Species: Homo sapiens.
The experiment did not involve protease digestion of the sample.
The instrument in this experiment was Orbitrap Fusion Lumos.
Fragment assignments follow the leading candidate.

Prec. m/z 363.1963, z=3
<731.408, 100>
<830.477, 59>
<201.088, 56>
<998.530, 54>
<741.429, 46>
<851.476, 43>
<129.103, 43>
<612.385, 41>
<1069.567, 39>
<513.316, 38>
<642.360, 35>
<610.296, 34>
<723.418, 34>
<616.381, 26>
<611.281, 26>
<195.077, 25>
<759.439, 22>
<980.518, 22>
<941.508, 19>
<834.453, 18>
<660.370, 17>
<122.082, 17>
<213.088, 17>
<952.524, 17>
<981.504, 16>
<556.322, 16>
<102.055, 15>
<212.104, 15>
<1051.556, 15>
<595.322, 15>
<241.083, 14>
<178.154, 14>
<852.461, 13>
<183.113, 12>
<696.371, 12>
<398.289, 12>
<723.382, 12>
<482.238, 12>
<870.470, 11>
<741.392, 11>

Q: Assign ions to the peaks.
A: y5 at 616.381, y6 at 731.408, y7 at 830.477, b6 at 741.392, b8 at 998.530, y2-H2O at 201.088, y8-H2O at 941.508, b2-NH3 at 241.083, b5-H2O at 610.296, b5-NH3 at 611.281, b6-H2O at 723.382, b7-H2O at 851.476, b7-NH3 at 852.461, b8-H2O at 980.518, b8-NH3 at 981.504, internal RIK at 398.289, internal DRIK at 513.316, imm(E) at 102.055

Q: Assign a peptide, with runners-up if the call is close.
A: QEVDRIKEA
Reliability: confident

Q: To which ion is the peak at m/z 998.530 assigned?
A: The ion at m/z 998.530 is b8, corresponding to the first 8 residues (QEVDRIKE), charge 1+.

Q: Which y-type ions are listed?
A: y5, y6 and y7.